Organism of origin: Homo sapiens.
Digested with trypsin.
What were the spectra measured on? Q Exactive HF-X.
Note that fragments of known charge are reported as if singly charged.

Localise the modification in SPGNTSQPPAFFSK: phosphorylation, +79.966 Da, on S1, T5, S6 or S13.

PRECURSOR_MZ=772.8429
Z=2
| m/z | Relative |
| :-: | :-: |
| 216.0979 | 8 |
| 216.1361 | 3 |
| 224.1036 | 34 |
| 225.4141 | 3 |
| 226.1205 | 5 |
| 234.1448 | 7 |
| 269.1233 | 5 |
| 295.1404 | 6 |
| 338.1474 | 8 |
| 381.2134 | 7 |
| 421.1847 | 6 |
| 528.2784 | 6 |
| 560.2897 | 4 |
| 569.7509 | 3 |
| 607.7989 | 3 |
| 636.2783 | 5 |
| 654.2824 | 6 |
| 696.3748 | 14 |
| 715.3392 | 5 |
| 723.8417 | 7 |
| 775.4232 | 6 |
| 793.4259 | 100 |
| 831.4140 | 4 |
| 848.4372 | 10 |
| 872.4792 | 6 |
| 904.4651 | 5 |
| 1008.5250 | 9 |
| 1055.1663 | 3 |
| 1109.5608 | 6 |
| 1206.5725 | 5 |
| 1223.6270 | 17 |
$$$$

The modified site is S1, giving S[+79.9663]PGNTSQPPAFFSK. Compatible with y10 at 1109.5608 and y11 at 1223.6270: S1. Not compatible: T5. Placement on S1 fits y9 at 1008.5250, y10 at 1109.5608 and y11 at 1223.6270; placement on S6 does not. The evidence from y6 at 696.3748, y7 at 793.4259 and y11 at 1223.6270 fits S1 and not S13.

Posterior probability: 0.99
Interpreted peaks:
| m/z | ion |
|---|---|
| 216.0979 | int(NT) |
| 216.1361 | y2-H2O |
| 224.1036 | b3-H3PO4 |
| 226.1205 | int(QP) |
| 234.1448 | y2 |
| 269.1233 | int(PGN) |
| 338.1474 | b4-H3PO4 |
| 381.2134 | y3 |
| 528.2784 | y4 |
| 560.2897 | int(PPAFF) |
| 654.2824 | b7-H3PO4 |
| 696.3748 | y6 |
| 723.8417 | prec-H3PO4 2+ |
| 775.4232 | y7-H2O |
| 793.4259 | y7 |
| 904.4651 | y8-NH3 |
| 1008.5250 | y9 |
| 1109.5608 | y10 |
| 1206.5725 | y11-NH3 |
| 1223.6270 | y11 |